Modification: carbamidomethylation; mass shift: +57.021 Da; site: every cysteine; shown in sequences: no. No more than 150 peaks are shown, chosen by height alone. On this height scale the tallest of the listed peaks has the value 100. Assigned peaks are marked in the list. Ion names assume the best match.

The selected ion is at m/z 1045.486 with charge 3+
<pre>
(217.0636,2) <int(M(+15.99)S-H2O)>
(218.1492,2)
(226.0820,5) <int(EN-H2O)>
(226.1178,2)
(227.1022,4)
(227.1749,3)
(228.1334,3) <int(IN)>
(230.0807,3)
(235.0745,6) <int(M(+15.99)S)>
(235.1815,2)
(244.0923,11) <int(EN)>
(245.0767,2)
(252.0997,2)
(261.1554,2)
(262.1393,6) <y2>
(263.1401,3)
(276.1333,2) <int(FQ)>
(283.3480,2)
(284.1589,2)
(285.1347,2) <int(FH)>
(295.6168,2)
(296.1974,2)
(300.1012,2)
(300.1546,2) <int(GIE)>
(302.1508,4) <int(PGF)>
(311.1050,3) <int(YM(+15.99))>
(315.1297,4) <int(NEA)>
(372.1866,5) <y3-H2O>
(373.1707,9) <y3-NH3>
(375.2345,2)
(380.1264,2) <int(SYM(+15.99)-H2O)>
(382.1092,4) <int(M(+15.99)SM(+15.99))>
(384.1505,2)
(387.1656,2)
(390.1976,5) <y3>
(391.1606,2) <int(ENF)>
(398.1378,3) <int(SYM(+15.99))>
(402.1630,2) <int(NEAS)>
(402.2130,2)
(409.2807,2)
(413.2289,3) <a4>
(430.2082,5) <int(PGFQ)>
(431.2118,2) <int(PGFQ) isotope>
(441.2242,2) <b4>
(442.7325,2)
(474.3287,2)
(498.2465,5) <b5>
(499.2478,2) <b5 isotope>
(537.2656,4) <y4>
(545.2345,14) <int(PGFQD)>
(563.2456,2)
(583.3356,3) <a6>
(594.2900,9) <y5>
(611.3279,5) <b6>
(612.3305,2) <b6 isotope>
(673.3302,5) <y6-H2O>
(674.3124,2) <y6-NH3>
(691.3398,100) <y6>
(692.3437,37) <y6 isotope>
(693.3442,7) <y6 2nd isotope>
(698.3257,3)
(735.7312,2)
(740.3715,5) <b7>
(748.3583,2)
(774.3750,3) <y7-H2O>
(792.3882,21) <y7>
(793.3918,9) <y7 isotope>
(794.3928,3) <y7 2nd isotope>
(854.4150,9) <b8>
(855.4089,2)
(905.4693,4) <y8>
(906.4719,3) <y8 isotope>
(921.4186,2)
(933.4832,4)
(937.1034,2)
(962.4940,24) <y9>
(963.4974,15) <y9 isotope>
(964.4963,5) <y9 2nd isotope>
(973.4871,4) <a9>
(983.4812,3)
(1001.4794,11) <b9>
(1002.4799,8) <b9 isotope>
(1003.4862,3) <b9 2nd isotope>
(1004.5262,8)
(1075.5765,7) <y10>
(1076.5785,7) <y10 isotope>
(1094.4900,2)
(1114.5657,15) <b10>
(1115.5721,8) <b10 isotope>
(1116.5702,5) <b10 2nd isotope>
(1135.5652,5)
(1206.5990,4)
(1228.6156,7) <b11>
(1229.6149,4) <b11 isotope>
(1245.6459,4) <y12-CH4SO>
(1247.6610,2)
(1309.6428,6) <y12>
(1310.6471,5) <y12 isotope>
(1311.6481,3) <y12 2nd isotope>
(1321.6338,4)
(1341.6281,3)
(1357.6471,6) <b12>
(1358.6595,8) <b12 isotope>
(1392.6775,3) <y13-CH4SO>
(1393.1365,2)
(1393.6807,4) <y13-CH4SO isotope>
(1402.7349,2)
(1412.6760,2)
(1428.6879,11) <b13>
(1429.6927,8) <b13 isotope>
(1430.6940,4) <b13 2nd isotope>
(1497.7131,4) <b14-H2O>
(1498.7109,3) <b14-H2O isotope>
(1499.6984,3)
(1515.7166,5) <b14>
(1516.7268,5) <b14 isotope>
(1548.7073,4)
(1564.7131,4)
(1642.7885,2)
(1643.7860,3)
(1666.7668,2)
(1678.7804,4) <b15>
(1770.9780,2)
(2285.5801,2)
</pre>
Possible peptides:
1. GVFHGIENFINEASYM(+15.99)SM(+15.99)LGLTPGFQDK - good, 90%
Explained intensity: 81%; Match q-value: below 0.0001

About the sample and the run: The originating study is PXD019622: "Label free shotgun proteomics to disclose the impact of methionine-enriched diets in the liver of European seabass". Sample source (organism): Dicentrarchus labrax. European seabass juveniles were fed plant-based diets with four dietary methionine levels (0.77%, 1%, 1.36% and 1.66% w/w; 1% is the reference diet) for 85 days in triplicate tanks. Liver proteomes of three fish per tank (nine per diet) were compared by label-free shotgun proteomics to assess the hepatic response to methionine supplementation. Sample details: material: liver; time: 85 days of feeding. Enzymatic digestion was performed using trypsin. Data acquired on Q Exactive.